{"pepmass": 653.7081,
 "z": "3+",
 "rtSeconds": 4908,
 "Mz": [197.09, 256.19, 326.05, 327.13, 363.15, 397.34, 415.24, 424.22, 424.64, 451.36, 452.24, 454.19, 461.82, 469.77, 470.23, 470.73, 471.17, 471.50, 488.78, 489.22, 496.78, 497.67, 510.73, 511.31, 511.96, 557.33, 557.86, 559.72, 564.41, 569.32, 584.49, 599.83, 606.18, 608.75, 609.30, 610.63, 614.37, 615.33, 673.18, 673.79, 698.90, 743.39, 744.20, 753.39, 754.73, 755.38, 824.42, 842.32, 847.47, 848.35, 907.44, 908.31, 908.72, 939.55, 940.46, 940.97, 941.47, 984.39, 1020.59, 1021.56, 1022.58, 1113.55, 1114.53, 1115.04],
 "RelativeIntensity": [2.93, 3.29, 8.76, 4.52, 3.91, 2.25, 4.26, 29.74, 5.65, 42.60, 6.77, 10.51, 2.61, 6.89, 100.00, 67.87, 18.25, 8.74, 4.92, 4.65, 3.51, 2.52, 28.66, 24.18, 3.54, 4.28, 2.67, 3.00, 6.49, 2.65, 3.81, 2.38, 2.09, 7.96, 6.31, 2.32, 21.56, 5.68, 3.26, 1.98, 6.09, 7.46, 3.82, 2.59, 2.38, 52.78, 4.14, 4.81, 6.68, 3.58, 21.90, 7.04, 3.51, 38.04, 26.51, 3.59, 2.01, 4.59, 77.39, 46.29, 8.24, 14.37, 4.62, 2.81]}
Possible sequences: {"[+304.2071]-DYPLGGIPVEYK[+304.2071]": "confident"}
Modifications: a TMTpro tag on the N-terminus and a TMTpro tag on K12; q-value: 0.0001; Residues whose order the peaks leave open: D1-G6, P8-V9
Peak assignments:
451.36  y1 +K[+304.2071]
614.37  y2 +Y
743.39  y3 +E
939.55  y5 +PV
470.23  y5^2+
907.44  b6
454.19  b6^2+
1020.59  b7 +I
510.73  b7^2+
755.38  b11^2+
452.24  y1 13C
615.33  y2 13C
744.20  y3 13C
908.31  b6 13C
940.46  y5 13C
1021.56  b7 13C

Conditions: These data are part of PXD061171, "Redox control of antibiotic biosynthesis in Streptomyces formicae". Species of origin: Streptomyces formicae. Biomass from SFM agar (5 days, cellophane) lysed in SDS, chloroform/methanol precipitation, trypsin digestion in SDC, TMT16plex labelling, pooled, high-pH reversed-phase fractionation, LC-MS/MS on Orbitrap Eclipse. Experimental condition: material: whole-cell biomass; medium: SFM agar; time: 5 days growth. Enzymatic digestion was performed using trypsin. The instrument in this experiment was Orbitrap Eclipse; ions were fragmented by CID. The fragment scans are low resolution (about ±0.5 m/z).